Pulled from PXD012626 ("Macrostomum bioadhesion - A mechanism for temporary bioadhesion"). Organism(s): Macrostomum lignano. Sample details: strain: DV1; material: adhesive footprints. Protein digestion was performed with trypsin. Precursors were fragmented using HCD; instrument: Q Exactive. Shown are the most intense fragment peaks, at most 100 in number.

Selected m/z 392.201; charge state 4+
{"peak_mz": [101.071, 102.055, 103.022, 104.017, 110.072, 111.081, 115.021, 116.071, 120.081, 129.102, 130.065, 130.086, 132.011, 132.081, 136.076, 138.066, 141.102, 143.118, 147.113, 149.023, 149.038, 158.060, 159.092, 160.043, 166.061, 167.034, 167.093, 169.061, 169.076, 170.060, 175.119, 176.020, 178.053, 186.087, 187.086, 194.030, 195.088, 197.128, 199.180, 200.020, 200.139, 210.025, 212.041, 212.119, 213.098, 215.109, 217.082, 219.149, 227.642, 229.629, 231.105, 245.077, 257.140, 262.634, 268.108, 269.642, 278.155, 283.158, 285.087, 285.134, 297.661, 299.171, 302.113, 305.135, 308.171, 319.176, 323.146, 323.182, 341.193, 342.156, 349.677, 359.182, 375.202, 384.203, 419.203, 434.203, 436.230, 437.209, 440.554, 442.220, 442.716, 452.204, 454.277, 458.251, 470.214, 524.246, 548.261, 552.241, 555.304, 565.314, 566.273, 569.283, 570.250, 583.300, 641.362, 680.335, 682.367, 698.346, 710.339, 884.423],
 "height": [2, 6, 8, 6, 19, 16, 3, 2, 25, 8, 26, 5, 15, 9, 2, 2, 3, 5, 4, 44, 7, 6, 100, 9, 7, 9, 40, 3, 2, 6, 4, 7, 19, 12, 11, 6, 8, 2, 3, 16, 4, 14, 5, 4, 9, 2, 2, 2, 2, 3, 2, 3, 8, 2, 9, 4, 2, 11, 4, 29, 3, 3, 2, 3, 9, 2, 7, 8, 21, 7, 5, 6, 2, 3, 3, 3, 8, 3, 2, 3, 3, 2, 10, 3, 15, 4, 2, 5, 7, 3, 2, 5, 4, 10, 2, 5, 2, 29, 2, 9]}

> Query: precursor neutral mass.
The neutral mass is 1564.775 Da, from (m/z − 1.00728) × 4.

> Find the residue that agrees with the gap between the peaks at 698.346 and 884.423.
Gap 186.077: tryptophan (W), residue mass 186.079.

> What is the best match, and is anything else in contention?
{"VFHGQLWDELH(cam)K": 0.90}

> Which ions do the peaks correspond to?
101.071: immonium Q, 102.055: immonium E, 110.072: immonium H, 120.081: immonium F, 129.102: y1-H2O, 130.086: y1-NH3, 147.113: y1, 159.092: immonium W, 219.149: a2, 227.642: y3++, 283.158: y4-H2O++, 299.171: internal GQL, 323.146: internal HGQ, 323.182: y2-H2O, 341.193: y2, 342.156: internal FHG, 349.677: y5++, 384.203: b3, 434.203: y6-NH3++, 436.230: internal HGQL, 440.554: y10+++, 442.716: y6++, 454.277: y3, 470.214: internal FHGQ, 552.241: internal DELH(cam), 565.314: y4-H2O, 569.283: b5, 680.335: y5-H2O, 682.367: b6, 698.346: y5, 710.339: b11++, 884.423: y6

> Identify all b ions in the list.
b3, b5, b6 and b11.